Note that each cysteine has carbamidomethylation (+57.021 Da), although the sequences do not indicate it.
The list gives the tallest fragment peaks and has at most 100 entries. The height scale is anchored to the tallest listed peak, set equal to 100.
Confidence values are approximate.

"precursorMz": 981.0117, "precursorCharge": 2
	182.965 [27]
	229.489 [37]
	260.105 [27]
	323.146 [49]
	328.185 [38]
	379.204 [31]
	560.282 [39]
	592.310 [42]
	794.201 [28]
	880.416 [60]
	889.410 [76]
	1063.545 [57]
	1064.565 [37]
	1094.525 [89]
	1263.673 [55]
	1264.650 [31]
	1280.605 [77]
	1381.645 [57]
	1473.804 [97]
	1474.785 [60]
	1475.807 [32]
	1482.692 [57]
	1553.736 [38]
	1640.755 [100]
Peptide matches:
  LDVCPLSLGLETAGGVMTK, probability 0.90
PTMs: only the fixed ones
Elemental formula: C84H145N21O28S2
Cleavages seen: 6 of 18
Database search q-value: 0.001
Neutral mass: 1960.009 Da
Cleavage: one end was not made by the enzyme
What each peak is: 328.185 (b3), 379.204 (y3), 592.310 (y6), 1063.545 (y11), 1263.673 (y13), 1473.804 (y15)

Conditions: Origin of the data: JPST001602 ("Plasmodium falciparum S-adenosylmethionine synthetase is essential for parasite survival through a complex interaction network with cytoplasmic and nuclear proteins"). Experimental condition: organism: Plasmodium falciparum; strain: NF54; extract: streptavidin pull-down of biotinylated proteins; method: nanoLC-MS/MS Orbitrap Exploris 480 DDA positive mode. The enzyme used for digestion was trypsin. Precursor fragmentation: HCD.